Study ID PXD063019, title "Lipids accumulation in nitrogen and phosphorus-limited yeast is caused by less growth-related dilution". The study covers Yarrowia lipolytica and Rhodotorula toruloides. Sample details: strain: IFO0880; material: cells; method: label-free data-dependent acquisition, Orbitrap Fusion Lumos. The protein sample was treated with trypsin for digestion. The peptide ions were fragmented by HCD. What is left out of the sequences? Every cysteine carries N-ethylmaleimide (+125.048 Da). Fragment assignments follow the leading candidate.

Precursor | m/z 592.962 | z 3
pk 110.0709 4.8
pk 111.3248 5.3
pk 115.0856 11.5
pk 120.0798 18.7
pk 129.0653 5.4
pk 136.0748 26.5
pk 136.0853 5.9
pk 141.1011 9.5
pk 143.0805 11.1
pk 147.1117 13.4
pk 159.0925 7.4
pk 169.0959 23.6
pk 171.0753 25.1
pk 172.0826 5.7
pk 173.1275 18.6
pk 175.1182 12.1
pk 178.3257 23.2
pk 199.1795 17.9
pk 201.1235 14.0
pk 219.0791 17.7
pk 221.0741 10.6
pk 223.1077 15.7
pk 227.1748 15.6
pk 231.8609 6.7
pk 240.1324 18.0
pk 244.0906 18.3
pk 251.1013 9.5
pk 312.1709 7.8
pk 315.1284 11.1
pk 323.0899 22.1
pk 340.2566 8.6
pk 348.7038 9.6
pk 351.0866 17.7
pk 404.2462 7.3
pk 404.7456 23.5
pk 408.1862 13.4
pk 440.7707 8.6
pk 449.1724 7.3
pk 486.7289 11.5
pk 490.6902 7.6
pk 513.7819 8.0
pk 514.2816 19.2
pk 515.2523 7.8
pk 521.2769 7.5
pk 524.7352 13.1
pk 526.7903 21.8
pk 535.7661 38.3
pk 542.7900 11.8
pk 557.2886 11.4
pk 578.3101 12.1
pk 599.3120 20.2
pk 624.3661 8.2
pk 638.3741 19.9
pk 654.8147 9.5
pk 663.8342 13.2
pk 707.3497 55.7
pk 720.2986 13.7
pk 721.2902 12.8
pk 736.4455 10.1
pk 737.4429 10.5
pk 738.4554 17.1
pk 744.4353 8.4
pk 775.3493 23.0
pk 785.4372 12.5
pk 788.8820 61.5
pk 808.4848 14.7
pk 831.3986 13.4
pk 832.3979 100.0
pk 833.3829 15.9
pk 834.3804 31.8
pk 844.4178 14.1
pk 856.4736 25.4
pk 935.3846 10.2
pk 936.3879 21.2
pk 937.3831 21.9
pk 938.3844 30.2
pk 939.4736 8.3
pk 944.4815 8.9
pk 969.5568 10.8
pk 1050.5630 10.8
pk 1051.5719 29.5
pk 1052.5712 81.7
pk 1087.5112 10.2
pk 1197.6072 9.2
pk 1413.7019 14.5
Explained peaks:
immonium H	110.07
immonium F	120.08
immonium Y	136.07
a2	173.13
y1	175.12
b2	201.12
y9++	599.31
y5	638.37
y10++	663.83
y11++	707.35
y6	785.44
y12++	788.88
y13++	832.40
y7	856.47
y8	969.56
y9	1197.61
y11	1413.70
Top hit: ISYSECIAFHNVIR
Reliability: very strong, 99%
Chemical formula: C80H121N21O23S | Monoisotopic mass: 1775.8665 Da | Explained intensity: 30% | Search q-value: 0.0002 | Precursor neutral mass: 1775.864 Da | Residues the ladder does not order: H10-I13